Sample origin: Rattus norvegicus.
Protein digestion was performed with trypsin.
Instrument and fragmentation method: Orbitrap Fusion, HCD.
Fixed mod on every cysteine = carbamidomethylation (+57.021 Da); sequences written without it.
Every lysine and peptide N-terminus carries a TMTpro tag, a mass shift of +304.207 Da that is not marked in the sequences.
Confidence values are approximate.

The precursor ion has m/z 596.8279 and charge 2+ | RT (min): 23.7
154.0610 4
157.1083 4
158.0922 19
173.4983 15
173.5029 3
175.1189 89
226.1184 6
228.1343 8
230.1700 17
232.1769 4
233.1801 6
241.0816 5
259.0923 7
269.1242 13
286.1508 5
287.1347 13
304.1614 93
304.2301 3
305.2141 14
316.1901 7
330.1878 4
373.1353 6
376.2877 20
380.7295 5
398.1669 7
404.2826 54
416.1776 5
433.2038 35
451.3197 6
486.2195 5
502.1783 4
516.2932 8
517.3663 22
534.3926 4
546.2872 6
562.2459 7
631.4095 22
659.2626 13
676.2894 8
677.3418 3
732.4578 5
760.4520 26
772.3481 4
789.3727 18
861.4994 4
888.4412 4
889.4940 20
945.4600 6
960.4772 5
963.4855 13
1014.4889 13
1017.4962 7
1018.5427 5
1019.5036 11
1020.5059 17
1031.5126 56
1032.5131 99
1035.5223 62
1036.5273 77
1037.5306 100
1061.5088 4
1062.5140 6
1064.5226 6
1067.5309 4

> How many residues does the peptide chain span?
Residues: 7.

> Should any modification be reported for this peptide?
No reportable modification.

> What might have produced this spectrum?
* VLNEEER 99%

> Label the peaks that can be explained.
157.11 (y1-H2O), 158.09 (y1-NH3), 175.12 (y1), 228.13 (LN internal), 241.08 (EE-H2O internal), 259.09 (EE internal), 286.15 (y2-H2O), 287.13 (y2-NH3), 304.16 (y2), 305.21 (cleaved tag), 373.14 (NEE internal), 376.29 (a1), 404.28 (b1), 416.18 (y3-NH3), 433.20 (y3), 486.22 (LNEE internal), 502.18 (NEEE internal), 517.37 (b2), 562.25 (y4), 631.41 (b3), 659.26 (y5-NH3), 676.29 (y5), 732.46 (a4), 760.45 (b4), 772.35 (y6-NH3), 789.37 (y6), 861.50 (a5), 889.49 (b5), 1018.54 (b6)

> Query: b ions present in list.
b1, b2, b3, b4, b5 and b6.

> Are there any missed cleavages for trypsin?
No, none.